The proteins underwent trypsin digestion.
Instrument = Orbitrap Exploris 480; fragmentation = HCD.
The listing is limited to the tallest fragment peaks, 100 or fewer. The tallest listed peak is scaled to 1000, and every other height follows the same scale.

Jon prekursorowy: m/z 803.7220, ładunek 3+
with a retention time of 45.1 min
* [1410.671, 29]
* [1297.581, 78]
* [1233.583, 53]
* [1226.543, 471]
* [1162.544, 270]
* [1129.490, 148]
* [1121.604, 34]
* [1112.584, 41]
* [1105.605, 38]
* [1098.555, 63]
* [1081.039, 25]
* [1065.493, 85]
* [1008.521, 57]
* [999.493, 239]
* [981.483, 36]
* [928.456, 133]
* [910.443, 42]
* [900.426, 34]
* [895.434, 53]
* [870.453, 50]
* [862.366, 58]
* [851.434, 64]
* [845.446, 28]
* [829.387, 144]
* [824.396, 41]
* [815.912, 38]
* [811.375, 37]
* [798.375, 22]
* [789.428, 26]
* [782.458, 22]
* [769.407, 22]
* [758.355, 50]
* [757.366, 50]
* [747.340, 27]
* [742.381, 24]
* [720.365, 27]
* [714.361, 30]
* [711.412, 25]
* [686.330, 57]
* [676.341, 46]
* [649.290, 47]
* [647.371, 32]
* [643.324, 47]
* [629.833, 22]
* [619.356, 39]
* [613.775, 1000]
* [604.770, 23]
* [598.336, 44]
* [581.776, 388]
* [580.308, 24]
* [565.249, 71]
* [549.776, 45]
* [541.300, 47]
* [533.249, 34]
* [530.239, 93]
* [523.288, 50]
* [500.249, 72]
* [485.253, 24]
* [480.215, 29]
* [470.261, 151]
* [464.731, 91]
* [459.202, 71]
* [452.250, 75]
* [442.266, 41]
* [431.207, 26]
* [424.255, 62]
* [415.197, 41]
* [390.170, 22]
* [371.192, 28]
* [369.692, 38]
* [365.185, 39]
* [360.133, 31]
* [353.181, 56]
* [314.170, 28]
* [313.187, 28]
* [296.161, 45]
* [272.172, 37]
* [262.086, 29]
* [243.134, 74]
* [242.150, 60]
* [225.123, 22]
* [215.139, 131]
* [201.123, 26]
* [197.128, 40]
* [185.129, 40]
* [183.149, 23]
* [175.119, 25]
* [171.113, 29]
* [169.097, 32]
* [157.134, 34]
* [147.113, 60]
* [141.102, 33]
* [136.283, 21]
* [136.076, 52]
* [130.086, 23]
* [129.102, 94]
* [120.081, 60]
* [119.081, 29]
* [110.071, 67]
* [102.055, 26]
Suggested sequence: ELAGVAGC[Carbamidomethyl]AVAIAPPEM[Oxidation]YIDM[Oxidation]AK - 0.99
Chemical formula: C104H169N25O34S3
Precursor mass error: +0.7 ppm
Bonds covered: 15 of 22
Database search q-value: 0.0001
Order not fixed by the main ion series: E1-L2, G7-C8, P15-I19, M21-A22
Assignments: 102.055 = a1, 129.102 = y1-H2O, 130.086 = y1-NH3, 136.076 = imm(Y), 141.102 = internal AP-CO, 147.113 = y1, 157.134 = internal LA-CO, 169.097 = internal AP, 171.113 = internal VA, 185.129 = internal LA, 201.123 = y2-NH3, 215.139 = a2, 225.123 = b2-H2O, 242.150 = internal LAG, 243.134 = b2, 296.161 = b3-H2O, 314.170 = b3, 353.181 = b4-H2O, 360.133 = internal AGC[Carbamidomethyl]A, 365.185 = y3, 371.192 = b4, 442.266 = a5, 452.250 = b5-H2O, 470.261 = b5, 480.215 = y4, 523.288 = b6-H2O, 533.249 = y9-CH4SO 2+, 541.300 = b6, 565.249 = y9 2+, 580.308 = b7-H2O, 581.776 = y10-CH4SO 2+, 604.770 = y10-H2O 2+, 613.775 = y10 2+, 649.290 = y11 2+, 747.340 = internal PPEM[Oxidation]YI, 758.355 = b8, 811.375 = b9-H2O, 829.387 = b9, 910.443 = b10-H2O, 928.456 = b10, 981.483 = b11-H2O, 999.493 = b11, 1065.493 = y9-CH4SO, 1112.584 = b12, 1129.490 = y9, 1162.544 = y10-CH4SO, 1226.543 = y10, 1233.583 = y11-CH4SO, 1297.581 = y11, 1410.671 = y12